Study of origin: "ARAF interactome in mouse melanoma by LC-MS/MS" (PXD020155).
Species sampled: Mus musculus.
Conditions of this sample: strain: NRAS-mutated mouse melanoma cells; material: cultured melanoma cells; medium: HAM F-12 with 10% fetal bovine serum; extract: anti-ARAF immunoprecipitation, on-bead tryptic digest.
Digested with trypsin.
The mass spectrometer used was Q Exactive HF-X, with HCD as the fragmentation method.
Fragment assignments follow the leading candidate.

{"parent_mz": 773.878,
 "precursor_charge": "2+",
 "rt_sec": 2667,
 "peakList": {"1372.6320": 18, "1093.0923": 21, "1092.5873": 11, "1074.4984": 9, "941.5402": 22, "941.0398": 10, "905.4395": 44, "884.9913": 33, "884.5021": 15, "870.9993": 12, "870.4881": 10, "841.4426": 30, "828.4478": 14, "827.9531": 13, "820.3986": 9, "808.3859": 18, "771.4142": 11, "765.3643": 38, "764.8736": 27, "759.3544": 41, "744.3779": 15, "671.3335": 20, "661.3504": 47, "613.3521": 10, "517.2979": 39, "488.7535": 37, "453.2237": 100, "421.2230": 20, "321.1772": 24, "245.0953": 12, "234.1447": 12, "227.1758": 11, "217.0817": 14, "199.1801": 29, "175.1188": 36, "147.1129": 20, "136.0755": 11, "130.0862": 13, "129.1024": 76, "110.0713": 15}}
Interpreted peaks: 175.1188 -> y1 | 820.3986 -> y8 | 488.7535 -> y9²⁺ | 1372.6320 -> b14 | 1074.4984 -> y10-NH3 | 671.3335 -> y13-NH3²⁺ | 764.8736 -> precursor-H2O²⁺ | 765.3643 -> precursor-NH3²⁺
Best hit: MGPGIDRISGAGMER, 60%